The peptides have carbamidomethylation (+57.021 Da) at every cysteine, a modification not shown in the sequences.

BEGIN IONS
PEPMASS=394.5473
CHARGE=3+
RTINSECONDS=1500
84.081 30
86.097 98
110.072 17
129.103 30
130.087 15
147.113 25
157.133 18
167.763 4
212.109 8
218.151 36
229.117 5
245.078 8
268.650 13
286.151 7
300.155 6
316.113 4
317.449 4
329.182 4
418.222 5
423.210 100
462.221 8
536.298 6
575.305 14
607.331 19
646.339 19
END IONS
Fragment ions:
423.21 b3
86.10 imm. L/I
218.15 y2
84.08 imm. K-NH3
129.10 y1-H2O
147.11 y1
646.34 y6
607.33 b5
110.07 imm. H
130.09 y1-NH3
575.31 y5
268.65 b4++
462.22 y4
212.11 b3++
245.08 DE internal
286.15 b2
300.16 AID internal
536.30 b4
229.12 ID internal
418.22 b7++
329.18 y3-H2O
316.11 DEA internal
Call: REHLAIDEAK
How sure: firm, 99%
Modified residues: none | Calculated monoisotopic mass: 1180.6200 Da | Precursor error: +0.0 ppm | Share of listed intensity explained: 95% | Cleavages seen: 8 of 9 | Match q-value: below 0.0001 | Source protein: 30S ribosomal protein S2 (rpsB, A0ACD4B1K3) | Measured neutral mass: 1180.620 Da | Residues the ladder does not order: R1-E2

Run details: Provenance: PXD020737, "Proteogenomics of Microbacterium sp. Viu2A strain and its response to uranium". This one is from Microbacterium sp. Shotgun proteomics of the bacterium Microbacterium sp. Viu2A exposed to 10 µM uranyl nitrate versus an unexposed control. Cells were sampled 30 min, 4 h and 24 h after exposure, and proteins were identified against a database derived from the strain's complete genome. Protease for the digest: trypsin. The spectra were recorded on Q Exactive HF.